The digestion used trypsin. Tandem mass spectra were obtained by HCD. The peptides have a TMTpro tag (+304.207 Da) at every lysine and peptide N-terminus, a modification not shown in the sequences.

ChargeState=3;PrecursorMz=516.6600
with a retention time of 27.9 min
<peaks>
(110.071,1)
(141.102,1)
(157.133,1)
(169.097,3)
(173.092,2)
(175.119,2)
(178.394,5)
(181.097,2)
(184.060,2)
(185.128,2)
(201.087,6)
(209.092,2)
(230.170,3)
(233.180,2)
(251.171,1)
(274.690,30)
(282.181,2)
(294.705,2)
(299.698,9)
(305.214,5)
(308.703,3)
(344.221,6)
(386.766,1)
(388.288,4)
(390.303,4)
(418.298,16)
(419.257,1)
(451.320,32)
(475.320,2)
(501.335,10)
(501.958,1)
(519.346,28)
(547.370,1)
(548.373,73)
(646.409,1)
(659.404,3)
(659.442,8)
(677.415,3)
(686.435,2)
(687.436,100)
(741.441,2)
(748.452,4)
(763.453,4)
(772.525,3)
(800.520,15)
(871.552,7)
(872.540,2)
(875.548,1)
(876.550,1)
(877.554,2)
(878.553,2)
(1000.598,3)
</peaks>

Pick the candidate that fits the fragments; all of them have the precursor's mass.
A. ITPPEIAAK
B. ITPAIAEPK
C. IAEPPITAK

B

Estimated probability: 0.99
Matched peaks: 451.32 (y1), 548.37 (y2), 274.69 (y2^2+), 677.42 (y3), 748.45 (y4), 418.30 (b1), 519.35 (b2), 687.44 (b4), 800.52 (b5), 871.55 (b6), 1000.60 (b7), 659.40 (y3-H2O), 501.34 (b2-H2O), 390.30 (a1), 659.44 (a4), 772.53 (a5), 141.10 (int. PA-CO), 157.13 (int. AI-CO), 169.10 (int. PA), 173.09 (int. AE-CO), 185.13 (int. AI), 201.09 (int. AE), 282.18 (int. PAI), 305.21 (tag ion)